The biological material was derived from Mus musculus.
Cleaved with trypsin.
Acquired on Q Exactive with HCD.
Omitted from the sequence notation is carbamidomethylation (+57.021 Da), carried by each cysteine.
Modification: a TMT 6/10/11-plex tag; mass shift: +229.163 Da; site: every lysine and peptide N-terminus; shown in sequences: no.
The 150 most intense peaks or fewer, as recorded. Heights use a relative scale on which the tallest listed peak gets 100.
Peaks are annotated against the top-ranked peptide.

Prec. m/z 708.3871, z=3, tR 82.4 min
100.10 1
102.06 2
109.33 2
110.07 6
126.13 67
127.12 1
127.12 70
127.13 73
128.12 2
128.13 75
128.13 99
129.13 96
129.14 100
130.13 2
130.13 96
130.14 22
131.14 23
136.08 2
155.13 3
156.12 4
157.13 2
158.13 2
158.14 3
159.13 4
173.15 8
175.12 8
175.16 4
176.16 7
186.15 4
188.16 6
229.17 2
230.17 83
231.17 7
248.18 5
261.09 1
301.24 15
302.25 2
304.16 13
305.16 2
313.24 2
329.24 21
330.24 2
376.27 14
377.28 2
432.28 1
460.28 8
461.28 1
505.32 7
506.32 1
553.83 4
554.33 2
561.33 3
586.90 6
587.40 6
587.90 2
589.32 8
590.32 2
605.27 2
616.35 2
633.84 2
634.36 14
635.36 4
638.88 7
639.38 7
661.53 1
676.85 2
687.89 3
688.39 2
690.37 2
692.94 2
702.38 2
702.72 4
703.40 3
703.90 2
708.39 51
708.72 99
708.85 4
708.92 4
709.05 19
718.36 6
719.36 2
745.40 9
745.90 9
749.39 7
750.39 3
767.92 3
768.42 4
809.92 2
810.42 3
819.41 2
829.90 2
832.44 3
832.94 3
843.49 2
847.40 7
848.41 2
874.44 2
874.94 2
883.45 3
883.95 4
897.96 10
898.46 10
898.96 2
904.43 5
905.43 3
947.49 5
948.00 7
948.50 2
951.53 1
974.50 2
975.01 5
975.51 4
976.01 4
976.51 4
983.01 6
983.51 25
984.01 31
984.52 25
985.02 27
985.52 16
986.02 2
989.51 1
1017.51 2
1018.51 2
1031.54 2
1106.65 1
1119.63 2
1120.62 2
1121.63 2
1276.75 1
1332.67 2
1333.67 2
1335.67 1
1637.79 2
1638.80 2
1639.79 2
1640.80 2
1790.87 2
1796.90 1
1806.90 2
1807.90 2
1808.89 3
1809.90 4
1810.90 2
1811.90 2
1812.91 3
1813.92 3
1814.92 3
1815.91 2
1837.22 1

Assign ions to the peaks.
376.27: y1 +K
505.32: y2 +E
634.36: y3 +E
749.39: y4 +D
1106.65: y5 +K
553.83: y5++
1276.75: y7 +GL
638.88: y7++
703.40: y8++ +E
767.92: y9++ +E
832.44: y10++ +E
897.96: y11++ +M
329.24: b1 +V
460.28: b2 +M
589.32: b3 +E
718.36: b4 +E
847.40: b5 +E
904.43: b6 +G
1017.51: b7 +L
687.89: b8++ +K
745.40: b9++ +D
809.92: b10++ +E
874.44: b11++ +E
616.35: y3-H2O
301.24: a1
432.28: a2
561.33: a3
690.37: a4
819.41: a5
989.51: a7
702.38: prec-H2O+++
702.72: prec-NH3+++
708.39: prec+++
102.06: imm E
230.17: whole tag
126.13: reporter
127.12: reporter
127.12: reporter
127.13: reporter
128.12: reporter
128.13: reporter
128.13: reporter
129.13: reporter
129.14: reporter
130.13: reporter
130.13: reporter
130.14: reporter
131.14: reporter
231.17: whole tag isotope
302.25: a1 isotope
330.24: b1 isotope
377.28: y1 isotope
461.28: b2 isotope
506.32: y2 isotope
554.33: y5++ isotope
590.32: b3 isotope
635.36: y3 isotope
639.38: y7++ isotope
688.39: b8++ isotope
703.90: y8++ isotope
708.72: prec+++ isotope
709.05: prec+++ 2nd isotope
719.36: b4 isotope
745.90: b9++ isotope
750.39: y4 isotope
768.42: y9++ isotope
810.42: b10++ isotope
832.94: y10++ isotope
848.41: b5 isotope
874.94: b11++ isotope
898.46: y11++ isotope
898.96: y11++ 2nd isotope
905.43: b6 isotope
1018.51: b7 isotope

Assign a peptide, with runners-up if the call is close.
VMEEEGLKDEEK
Assignment confidence: 0.99

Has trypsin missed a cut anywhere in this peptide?
1, after K8.

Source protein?
Serine/threonine-protein kinase 38 (Stk38, Q91VJ4), residues 51 to 62.

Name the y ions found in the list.
y1, y2, y3, y4, y5, y7, y8, y9, y10 and y11.